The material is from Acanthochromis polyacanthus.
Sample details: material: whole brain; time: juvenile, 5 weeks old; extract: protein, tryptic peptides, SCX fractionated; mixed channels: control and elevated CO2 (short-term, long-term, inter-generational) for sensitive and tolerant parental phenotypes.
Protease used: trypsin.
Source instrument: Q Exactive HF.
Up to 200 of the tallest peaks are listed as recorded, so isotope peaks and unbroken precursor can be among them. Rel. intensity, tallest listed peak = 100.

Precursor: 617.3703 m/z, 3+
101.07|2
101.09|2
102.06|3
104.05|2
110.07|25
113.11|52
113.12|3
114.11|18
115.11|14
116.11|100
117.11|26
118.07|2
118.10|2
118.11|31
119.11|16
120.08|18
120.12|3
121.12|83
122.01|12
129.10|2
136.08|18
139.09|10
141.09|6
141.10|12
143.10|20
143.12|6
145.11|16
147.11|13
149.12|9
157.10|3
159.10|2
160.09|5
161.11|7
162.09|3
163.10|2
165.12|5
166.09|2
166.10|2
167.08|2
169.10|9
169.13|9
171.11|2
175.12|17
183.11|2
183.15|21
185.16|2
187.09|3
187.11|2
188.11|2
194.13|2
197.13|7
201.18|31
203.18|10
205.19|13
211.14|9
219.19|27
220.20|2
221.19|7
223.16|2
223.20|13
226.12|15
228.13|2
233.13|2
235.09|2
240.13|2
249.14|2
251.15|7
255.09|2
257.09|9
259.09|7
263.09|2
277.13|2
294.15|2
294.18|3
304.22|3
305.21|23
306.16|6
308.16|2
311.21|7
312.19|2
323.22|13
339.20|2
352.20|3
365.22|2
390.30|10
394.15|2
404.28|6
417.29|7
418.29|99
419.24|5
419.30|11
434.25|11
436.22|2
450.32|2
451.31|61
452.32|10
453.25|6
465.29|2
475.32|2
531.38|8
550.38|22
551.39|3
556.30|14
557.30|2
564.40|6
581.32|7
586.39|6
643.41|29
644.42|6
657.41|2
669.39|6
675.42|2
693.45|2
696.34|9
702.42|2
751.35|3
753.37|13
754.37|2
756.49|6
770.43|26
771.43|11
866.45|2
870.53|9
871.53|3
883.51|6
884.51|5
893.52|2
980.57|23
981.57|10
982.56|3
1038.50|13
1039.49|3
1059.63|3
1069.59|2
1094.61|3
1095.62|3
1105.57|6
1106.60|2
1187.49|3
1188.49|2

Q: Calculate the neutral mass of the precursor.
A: In daltons, 1849.089, from (m/z − 1.00728) × 3.

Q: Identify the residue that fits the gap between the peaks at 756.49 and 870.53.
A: For a gap of 114.04, the match is asparagine (N), with residue mass 114.04.

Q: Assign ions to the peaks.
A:
m/z 175.12: y1+ +R
m/z 306.16: y2+ +M
m/z 419.24: y3+ +I
m/z 556.30: y4+ +H
m/z 669.39: y5+ +L
m/z 770.43: y6+ +T
m/z 883.51: y7+ +L
m/z 980.57: y8+ +P
m/z 1094.61: y9+ +N
m/z 418.29: b1+ +[iTRAQ8plex]-L
m/z 586.39: b3+ +PA
m/z 643.41: b4+ +G
m/z 756.49: b5+ +I
m/z 870.53: b6+ +N
m/z 390.30: a1+
m/z 226.12: int(PAG)
m/z 294.18: int(PLT-H2O)
m/z 312.19: int(PLT)
m/z 339.20: int(PAGI)
m/z 352.20: int(TLH)
m/z 453.25: int(PAGIN)
m/z 675.42: int(PLTLHI)
m/z 104.05: Imm-M
m/z 110.07: Imm-H
m/z 113.11: reporter ion
m/z 113.12: reporter ion
m/z 114.11: reporter ion
m/z 115.11: reporter ion
m/z 116.11: reporter ion
m/z 117.11: reporter ion
m/z 118.10: reporter ion
m/z 118.11: reporter ion
m/z 119.11: reporter ion
m/z 120.12: reporter ion
m/z 121.12: reporter ion
m/z 419.30: b1+ isotope
m/z 644.42: b4+ isotope
m/z 771.43: y6+ isotope
m/z 981.57: y8+ isotope
m/z 1095.62: y9+ isotope

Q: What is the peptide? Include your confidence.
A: [iTRAQ8plex]-LPAGINPLTLHIMR, secure

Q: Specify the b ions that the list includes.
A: b1, b3, b4, b5 and b6.

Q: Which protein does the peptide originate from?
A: WD repeat-containing protein 44 (A0A3Q1EK58), residues 375 to 388.

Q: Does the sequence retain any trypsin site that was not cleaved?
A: Missed sites: 0.

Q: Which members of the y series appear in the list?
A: y1, y2, y3, y4, y5, y6, y7, y8 and y9.